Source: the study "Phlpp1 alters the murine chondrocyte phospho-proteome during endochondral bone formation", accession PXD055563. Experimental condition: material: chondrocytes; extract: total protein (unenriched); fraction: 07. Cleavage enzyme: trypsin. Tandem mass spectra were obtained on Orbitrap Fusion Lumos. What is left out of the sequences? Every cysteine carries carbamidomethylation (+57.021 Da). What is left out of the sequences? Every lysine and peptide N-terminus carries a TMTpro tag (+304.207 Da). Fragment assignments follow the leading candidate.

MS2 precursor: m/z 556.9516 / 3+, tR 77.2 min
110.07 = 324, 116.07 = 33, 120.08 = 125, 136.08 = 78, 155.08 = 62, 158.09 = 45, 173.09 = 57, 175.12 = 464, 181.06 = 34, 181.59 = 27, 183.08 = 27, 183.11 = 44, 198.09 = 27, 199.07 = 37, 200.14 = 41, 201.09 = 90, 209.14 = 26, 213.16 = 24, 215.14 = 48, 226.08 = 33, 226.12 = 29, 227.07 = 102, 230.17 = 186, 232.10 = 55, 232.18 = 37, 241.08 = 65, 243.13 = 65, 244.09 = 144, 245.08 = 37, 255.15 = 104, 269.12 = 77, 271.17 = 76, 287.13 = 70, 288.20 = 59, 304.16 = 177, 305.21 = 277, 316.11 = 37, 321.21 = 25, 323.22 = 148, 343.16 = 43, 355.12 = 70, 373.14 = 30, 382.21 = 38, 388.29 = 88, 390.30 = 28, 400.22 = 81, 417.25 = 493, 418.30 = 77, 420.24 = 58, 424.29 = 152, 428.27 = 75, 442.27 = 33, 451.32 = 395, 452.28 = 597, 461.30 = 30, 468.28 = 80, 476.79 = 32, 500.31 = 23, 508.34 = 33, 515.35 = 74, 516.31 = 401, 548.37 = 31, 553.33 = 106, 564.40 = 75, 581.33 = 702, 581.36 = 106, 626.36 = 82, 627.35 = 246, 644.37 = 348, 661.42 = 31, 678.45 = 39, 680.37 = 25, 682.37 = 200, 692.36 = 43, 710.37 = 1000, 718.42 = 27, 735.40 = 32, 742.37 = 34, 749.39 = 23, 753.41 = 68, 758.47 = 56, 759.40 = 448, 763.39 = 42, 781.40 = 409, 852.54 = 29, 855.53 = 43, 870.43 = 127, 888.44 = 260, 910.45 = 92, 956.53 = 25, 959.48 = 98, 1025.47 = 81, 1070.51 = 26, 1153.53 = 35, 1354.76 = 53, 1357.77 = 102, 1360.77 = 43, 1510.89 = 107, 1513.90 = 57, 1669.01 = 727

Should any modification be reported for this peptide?
No, nothing to report.

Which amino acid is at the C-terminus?
Residue: arginine (R).

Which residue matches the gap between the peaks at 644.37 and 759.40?
A difference of 115.03 is observed; it matches aspartate (D), residue mass 115.03.

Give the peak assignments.
175.12 [y1+], 304.16 [y2+], 417.25 [y3+], 516.31 [y4+], 644.37 [y5+], 759.40 [y6+], 888.44 [y7+], 959.48 [y8+], 452.28 [b1+], 581.33 [b2+], 710.37 [b3+], 781.40 [b4+], 910.45 [b5+], 1025.47 [b6+], 1153.53 [b7+], 158.09 [y1-NH3+], 287.13 [y2-NH3+], 400.22 [y3-NH3+], 626.36 [y5-H2O+], 627.35 [y5-NH3+], 742.37 [y6-NH3+], 870.43 [y7-H2O+], 1070.51 [y9-H2O+], 692.36 [b3-H2O+], 763.39 [b4-H2O+], 424.29 [a1+], 553.33 [a2+], 682.37 [a3+], 753.41 [a4+], 173.09 [internal-EA-CO], 183.08 [internal-EA-H2O], 201.09 [internal-EA], 213.16 [internal-VL], 215.14 [internal-LE-CO], 227.07 [internal-ED-H2O], 243.13 [internal-LE], 244.09 [internal-DQ], 245.08 [internal-ED], 316.11 [internal-AED], 343.16 [internal-DQV], 355.12 [internal-EDQ-H2O], 373.14 [internal-EDQ], 120.08 [Imm-F], 305.21 [cleaved tag]

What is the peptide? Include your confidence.
FEEAEDQVLER
Posterior probability: 99%

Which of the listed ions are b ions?
b1, b2, b3, b4, b5, b6 and b7.

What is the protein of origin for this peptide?
Nestin (Nes, Q6P5H2), residues 709 to 719.

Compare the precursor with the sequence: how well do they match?
The m/z should be 556.9515 in theory, so the error is +0.1 ppm.